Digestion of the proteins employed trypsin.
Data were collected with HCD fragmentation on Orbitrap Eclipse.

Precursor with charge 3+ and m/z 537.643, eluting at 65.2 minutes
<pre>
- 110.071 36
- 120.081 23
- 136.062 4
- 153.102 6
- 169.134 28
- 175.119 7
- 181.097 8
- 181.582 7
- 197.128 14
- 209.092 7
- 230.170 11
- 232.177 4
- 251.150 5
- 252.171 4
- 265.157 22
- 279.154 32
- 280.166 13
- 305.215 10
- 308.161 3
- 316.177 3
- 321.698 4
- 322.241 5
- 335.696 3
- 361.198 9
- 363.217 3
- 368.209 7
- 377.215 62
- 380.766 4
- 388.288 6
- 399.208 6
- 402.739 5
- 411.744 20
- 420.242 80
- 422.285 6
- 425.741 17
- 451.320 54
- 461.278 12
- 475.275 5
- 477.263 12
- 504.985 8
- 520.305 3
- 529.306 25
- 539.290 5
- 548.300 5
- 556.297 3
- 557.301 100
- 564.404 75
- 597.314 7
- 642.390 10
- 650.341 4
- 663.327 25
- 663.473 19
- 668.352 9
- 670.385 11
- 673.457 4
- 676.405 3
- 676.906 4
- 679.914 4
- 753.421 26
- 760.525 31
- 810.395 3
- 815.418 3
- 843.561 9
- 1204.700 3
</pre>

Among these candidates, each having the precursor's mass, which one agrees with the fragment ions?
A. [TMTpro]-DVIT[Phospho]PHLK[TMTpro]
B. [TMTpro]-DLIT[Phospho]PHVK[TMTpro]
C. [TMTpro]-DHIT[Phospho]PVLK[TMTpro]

C = [TMTpro]-DHIT[Phospho]PVLK[TMTpro]. The b and y ion matches total 3 for A, 2 for B and 10 for C.

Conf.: confident
Assignments:
- 110.071: imm. H
- 169.134: int. PV-CO
- 197.128: int. PV
- 251.150: int. HI
- 279.154: b2++
- 305.215: intact tag
- 335.696: b3++
- 377.215: b4-H3PO4++
- 380.766: y4++
- 420.242: b1+
- 422.285: y5-H3PO4++
- 425.741: b5-H3PO4++
- 451.320: y1+
- 475.275: b6-H3PO4++
- 504.985: prec-H3PO4+++
- 529.306: a2+
- 539.290: b2-H2O+
- 557.301: b2+
- 564.404: y2+
- 642.390: a3+
- 663.473: y3+
- 670.385: b3+
- 753.421: b4-H3PO4+
- 760.525: y4+
- 843.561: y5-H3PO4+